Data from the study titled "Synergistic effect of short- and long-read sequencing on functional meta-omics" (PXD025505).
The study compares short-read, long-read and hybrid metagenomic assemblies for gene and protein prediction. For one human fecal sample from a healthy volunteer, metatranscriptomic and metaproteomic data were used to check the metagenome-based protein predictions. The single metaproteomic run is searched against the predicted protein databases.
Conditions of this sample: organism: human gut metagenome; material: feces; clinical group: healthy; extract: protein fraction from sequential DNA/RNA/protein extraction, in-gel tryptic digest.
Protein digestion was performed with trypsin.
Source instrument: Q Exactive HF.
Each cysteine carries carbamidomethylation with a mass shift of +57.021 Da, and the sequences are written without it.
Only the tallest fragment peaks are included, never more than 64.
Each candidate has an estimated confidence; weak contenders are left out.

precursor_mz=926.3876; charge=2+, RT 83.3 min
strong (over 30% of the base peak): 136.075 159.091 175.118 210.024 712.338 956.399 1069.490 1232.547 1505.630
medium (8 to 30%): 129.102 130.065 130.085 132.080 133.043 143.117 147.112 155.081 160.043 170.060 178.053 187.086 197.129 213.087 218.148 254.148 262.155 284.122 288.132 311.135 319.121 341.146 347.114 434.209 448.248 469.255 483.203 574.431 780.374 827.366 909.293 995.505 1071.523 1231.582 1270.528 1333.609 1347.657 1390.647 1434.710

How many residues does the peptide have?
Peptide length = 14 residues.

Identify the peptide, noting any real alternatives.
1. WCDGTYLEDQDFFR, probability 0.99

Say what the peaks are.
133.043 = immonium C(cam), 136.075 = immonium Y, 159.091 = immonium W, 175.118 = y1+, 319.121 = a2+, 347.114 = b2+, 469.255 = y3+, 712.338 = y5+, 827.366 = y6+, 956.399 = y7+, 1069.490 = y8+, 1232.547 = y9+, 1333.609 = y10+, 1390.647 = y11+, 1505.630 = y12+

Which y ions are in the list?
y1, y3, y5, y6, y7, y8, y9, y10, y11 and y12.